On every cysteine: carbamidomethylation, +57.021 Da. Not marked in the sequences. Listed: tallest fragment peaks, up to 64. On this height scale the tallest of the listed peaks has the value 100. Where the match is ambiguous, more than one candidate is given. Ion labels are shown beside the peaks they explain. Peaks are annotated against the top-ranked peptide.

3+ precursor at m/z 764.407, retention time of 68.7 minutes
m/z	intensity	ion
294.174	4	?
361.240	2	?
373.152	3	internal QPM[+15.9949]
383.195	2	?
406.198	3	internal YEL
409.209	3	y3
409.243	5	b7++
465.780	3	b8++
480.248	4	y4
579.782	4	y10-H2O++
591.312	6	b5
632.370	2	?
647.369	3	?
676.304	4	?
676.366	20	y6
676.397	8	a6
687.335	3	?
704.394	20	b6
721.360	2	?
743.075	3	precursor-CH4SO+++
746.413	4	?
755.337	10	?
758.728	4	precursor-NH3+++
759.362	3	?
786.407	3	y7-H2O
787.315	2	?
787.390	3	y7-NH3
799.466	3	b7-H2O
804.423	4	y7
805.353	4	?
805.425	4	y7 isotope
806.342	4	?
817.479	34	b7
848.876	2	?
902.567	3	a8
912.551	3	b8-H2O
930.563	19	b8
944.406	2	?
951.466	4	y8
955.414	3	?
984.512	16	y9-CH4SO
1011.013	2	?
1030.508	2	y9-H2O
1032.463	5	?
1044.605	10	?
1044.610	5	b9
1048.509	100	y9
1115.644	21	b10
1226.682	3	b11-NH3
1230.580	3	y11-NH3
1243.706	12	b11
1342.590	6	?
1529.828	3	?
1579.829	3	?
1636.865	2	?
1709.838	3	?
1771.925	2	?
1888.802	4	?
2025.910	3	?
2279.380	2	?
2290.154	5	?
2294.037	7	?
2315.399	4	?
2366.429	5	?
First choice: LGKYELLINAQPM[+15.9949]QPVADFK
How sure: almost certain, 99%
Modifications: oxidation on M13; Elemental formula: C105H167N25O30S; Share of listed intensity explained: 72%; Bond coverage: 12 of 19; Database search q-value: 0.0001; Precursor neutral mass: 2290.199 Da

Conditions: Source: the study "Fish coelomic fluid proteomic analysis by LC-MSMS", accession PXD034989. The protease here was trypsin. MS instrument: timsTOF Pro.